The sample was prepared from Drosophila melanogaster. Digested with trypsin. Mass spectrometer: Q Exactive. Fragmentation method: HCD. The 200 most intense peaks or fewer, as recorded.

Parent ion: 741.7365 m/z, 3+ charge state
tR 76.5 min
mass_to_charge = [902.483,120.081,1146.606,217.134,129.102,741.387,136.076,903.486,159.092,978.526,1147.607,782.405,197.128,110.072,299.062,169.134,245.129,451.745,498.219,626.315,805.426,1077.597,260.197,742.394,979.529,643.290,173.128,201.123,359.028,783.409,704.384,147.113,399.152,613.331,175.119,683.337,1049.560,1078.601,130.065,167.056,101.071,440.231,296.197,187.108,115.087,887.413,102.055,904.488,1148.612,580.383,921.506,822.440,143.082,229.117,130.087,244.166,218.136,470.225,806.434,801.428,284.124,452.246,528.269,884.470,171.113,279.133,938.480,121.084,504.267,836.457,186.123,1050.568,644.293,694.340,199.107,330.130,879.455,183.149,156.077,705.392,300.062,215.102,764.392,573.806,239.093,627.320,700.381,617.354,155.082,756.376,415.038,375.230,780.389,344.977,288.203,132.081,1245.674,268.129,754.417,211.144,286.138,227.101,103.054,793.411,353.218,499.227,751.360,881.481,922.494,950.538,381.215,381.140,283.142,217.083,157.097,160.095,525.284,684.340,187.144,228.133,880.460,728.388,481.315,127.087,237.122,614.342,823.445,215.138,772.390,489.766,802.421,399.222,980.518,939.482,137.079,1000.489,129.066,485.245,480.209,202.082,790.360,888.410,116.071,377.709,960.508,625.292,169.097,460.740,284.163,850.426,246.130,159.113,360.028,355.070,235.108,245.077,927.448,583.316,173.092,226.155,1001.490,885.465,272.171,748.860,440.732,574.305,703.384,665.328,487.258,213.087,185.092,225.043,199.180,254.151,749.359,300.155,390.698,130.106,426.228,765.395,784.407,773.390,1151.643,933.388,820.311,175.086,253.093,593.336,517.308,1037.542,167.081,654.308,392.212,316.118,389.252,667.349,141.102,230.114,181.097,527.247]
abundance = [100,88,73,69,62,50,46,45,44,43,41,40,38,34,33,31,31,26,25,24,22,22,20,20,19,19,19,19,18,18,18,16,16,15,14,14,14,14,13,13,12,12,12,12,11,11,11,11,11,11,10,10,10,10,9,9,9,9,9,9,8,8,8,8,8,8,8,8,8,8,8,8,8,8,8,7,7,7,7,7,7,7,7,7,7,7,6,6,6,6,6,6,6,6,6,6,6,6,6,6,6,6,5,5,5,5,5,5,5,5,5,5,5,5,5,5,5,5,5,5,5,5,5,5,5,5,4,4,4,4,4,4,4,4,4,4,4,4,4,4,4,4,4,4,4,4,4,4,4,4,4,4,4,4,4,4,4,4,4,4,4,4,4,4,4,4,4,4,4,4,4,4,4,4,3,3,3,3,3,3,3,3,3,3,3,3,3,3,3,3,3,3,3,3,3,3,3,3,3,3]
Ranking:
1) GVKPGEDVPVVPFPTSLEDLK, 99%
Elemental formula: C102H163N23O32 | Calculated monoisotopic mass: 2222.1835 Da | Precursor error: +1.9 ppm | Explained intensity: 59% | Bonds covered: 14 of 20 | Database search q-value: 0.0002 | Protein match: MICOS complex subunit (Mic26-27, Q9VEY5) | Residues: 187-207 | Organism: Drosophila melanogaster | Precursor neutral mass: 2222.188 Da
Interpreted peaks: E immonium at 102.06, F immonium at 120.08, F immonium isotope at 121.08, int(PG-CO) at 127.09, a(2) at 129.10, y(1)-NH3 at 130.09, a(2) isotope at 130.11, y(1) at 147.11, int(PG) at 155.08, b(2) at 157.10, int(VP-CO) at 169.13, int(PT-CO) at 171.11, int(SL-CO) at 173.13, int(PT-H2O) at 181.10, int(DV-CO) at 187.11, int(VP) at 197.13, int(PT) at 199.11, int(SL) at 201.12, int(DV) at 215.10, int(ED-CO) at 217.08, int(PF-CO) at 217.13, int(PF-CO) isotope at 218.14, int(KP) at 226.16, int(DL) at 229.12, int(ED) at 245.08, int(PF) at 245.13, int(PF) isotope at 246.13, y(2) at 260.20, int(PTS-H2O) at 268.13, int(PGE) at 284.12, int(PTS) at 286.14, int(VPV) at 296.20, int(PGED) at 399.15, int(PTSL) at 399.22, b(9)++ at 440.23, b(9)++ isotope at 440.73, y(8)++ at 451.75, y(8)++ isotope at 452.25, b(10)++ at 489.77, int(PGEDV) at 498.22, int(PGEDV) isotope at 499.23, y(4) at 504.27, y(9)++ at 525.28, int(PTSLE) at 528.27, y(10)++ at 573.81, y(10)++ isotope at 574.31, y(5) at 617.35, int(PTSLED) at 643.29, int(PTSLED) isotope at 644.29, b(7)-H2O at 665.33, b(7) at 683.34, b(7) isotope at 684.34, y(6) at 704.38, y(6) isotope at 705.39, b(8)-H2O at 764.39, b(8)-H2O isotope at 765.40, b(8) at 782.41, b(8) isotope at 783.41, b(8) 2nd isotope at 784.41, y(7) at 805.43, y(7) isotope at 806.43, b(9) at 879.46, b(9) isotope at 880.46, y(8)-H2O at 884.47, y(8) at 902.48, y(8) isotope at 903.49, y(8) 2nd isotope at 904.49, b(10)-H2O at 960.51, b(10) at 978.53, b(10) isotope at 979.53, y(9) at 1049.56, y(9) isotope at 1050.57, b(11) at 1077.60, b(11) isotope at 1078.60, y(10) at 1146.61, y(10) isotope at 1147.61, y(10) 2nd isotope at 1148.61, y(11) at 1245.67